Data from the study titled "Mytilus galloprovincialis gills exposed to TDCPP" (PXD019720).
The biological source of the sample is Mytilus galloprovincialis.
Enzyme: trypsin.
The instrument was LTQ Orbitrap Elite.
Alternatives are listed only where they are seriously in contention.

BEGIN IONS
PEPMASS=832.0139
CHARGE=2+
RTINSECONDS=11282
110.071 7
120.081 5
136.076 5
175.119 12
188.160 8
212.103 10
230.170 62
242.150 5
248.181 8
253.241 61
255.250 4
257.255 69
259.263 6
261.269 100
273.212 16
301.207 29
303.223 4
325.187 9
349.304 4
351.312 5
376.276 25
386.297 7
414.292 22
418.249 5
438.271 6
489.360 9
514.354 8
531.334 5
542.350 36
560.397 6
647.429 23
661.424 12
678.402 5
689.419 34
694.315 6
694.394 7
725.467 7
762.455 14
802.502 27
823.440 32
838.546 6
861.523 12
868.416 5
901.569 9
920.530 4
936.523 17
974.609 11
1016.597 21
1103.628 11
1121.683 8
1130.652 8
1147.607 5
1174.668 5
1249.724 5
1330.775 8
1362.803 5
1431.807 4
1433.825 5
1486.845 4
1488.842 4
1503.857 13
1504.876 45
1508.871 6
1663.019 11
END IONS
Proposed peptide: (tmt)-ALQFLVDSAIK(tmt), high, 99%
Elemental formula: C72[13C]8H133N15[15N]2O20; Theoretical neutral mass: 1662.0122 Da; Explained intensity: 45%; Bonds covered: 10 of 10; Neutral mass: 1662.013 Da
Identified fragments: 120.08 F immonium, 230.17 intact tag, 273.21 a1, 301.21 b1, 376.28 y1, 386.30 a2, 414.29 b2, 489.36 y2, 514.35 a3, 542.35 b3, 560.40 y3, 647.43 y4, 661.42 a4, 689.42 b4, 762.46 y5, 802.50 b5, 861.52 y6, 901.57 b6, 974.61 y7, 1016.60 b7, 1103.63 b8, 1121.68 y8, 1174.67 b9, 1249.72 y9, 1663.02 p